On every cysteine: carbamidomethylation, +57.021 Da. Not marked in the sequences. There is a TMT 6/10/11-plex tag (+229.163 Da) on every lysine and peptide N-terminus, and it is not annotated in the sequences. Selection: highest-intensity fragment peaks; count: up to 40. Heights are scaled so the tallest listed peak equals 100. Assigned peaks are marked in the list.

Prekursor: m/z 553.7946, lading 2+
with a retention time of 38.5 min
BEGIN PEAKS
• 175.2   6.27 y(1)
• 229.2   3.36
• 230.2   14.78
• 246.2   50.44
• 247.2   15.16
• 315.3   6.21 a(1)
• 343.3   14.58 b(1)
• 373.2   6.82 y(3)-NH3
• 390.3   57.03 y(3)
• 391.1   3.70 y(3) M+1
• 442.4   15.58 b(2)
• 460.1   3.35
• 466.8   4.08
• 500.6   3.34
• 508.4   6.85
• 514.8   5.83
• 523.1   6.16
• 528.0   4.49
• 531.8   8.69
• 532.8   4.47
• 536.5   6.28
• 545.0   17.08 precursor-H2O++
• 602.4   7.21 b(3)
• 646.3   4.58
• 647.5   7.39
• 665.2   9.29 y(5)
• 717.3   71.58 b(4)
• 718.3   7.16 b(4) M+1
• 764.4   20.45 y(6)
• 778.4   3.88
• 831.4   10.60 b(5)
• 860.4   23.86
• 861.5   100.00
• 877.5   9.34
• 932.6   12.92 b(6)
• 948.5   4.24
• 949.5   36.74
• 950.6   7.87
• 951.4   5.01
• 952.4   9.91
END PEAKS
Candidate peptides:
  LVCDNTR - 99%
Calculated mass: 1105.5753 Da
Precursor error: -0.6 ppm
Intensity explained: 43%
Bonds covered: 6 of 6
From protein: Lactoperoxidase (LPO, P22079)
Taxon: Homo sapiens
Order not shown by the fragments: none

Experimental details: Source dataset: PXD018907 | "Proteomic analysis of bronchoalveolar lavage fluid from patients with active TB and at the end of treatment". The sample material stems from Homo sapiens. Experimental condition: material: bronchoalveolar lavage fluid supernatant; mixed groups: active TB pretreatment and end of treatment in one TMT set; extract: albumin and IgG depleted, C18 StageTip fractionated peptides; fraction: fraction 2. Proteins were proteolysed with trypsin. Fragmentation was carried out by CID, with Orbitrap Fusion Lumos as the instrument. Expect fragment mass errors of up to 0.5 m/z.